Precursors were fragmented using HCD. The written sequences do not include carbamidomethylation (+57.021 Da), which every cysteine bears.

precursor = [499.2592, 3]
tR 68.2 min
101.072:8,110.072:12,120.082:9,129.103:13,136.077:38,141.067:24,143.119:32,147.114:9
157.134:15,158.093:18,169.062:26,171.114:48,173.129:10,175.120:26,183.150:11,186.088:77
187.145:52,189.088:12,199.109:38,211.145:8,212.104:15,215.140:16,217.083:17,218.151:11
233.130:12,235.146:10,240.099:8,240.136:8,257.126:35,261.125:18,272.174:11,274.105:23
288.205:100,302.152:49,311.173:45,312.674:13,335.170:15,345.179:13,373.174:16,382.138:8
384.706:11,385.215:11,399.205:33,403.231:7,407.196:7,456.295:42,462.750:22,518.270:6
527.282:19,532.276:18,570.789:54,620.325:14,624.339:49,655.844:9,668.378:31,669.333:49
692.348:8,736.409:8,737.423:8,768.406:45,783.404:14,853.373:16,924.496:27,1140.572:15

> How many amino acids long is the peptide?
It contains 14 residues.

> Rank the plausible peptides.
ANAVSEGVVHEDLR
ID confidence: firm, 99%
Other candidates: n/a

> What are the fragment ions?
immonium H 110.072 | internal-AV-CO 143.119 | a2+ 158.093 | b2-NH3+ 169.062 | internal-AV 171.114 | y1+ 175.120 | b2+ 186.088 | internal-SE-CO 189.088 | internal-SE 217.083 | b3-NH3+ 240.099 | b3+ 257.126 | internal-SEG 274.105 | y2+ 288.205 | y5++ 335.170 | internal-VSEG 373.174 | internal-HED 382.138 | y6++ 384.706 | y3+ 403.231 | y8++ 462.750 | y9-H2O++ 518.270 | y4+ 532.276 | y10++ 570.789 | y11++ 620.325 | y12++ 655.844 | y5+ 669.333 | y6+ 768.406 | y8+ 924.496 | y10+ 1140.572

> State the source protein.
Nucleolar protein 56 (NOP56, O00567), residues 64 to 77.

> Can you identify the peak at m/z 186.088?
That's b2+ at m/z 186.088, in other words the first 2 residues (AN), charge 1+.

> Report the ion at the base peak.
At m/z 288.205: y2+, corresponding to the last 2 residues (LR), charge 1+.

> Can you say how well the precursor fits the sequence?
Calculated m/z 499.2548 implies an error of +8.7 ppm.